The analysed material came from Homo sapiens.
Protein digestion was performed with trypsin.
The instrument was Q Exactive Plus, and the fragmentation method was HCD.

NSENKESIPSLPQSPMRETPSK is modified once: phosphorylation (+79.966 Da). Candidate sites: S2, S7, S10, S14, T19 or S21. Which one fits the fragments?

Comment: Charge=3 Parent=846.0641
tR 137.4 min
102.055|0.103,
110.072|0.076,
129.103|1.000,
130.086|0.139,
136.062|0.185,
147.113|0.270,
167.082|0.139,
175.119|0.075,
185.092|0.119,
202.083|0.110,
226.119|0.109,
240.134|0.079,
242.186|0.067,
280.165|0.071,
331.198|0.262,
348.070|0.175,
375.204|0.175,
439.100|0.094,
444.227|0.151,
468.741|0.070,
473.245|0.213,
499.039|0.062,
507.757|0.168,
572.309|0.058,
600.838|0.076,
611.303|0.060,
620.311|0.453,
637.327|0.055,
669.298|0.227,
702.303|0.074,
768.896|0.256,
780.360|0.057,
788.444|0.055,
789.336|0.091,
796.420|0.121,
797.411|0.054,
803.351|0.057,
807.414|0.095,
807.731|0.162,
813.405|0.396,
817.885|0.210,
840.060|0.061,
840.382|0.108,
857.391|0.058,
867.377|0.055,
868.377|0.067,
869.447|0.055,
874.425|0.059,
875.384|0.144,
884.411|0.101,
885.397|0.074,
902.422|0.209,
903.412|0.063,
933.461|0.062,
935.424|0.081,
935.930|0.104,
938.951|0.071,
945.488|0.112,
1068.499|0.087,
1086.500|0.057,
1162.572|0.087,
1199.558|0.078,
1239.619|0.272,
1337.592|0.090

Ion evidence (y11++ at 669.298, b10+ at 1086.500 and y11+ at 1337.592) fits S14, not S10. A modification at S14 accounts for y8++ at 473.245 and y8+ at 945.488, whereas one at T19 does not. The observation of y11++ at 669.298, y14++ at 817.885 and b8+ at 902.422 is consistent with S14 and inconsistent with S7. The position is S14, as in NSENKESIPSLPQS[+79.9663]PMRETPSK.

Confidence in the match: 99%
Annotated peaks:
ion	m/z
y1+	147.113
y3+	331.198
y8+	945.488
y8++	473.245
y11+	1337.592
y11++	669.298
y14++	817.885
y15++	874.425
b2+	202.083
b6+	702.303
b7+	789.336
b8+	902.422
b10+	1086.500
y1-H2O+	129.103
y1-NH3+	130.086
y9-H3PO4++	507.757
y11-H3PO4+	1239.619
y11-H3PO4++	620.311
y14-H3PO4++	768.896
y21-H3PO4++	1162.572
b8-H2O+	884.411
b8-NH3+	885.397
b10-H2O+	1068.499
p-H3PO4+++	813.405
p-H2O+++	840.060
p-NH3+++	840.382
internal-PS-H2O	167.082
internal-PS	185.092
internal-PQ	226.119
imm E	102.055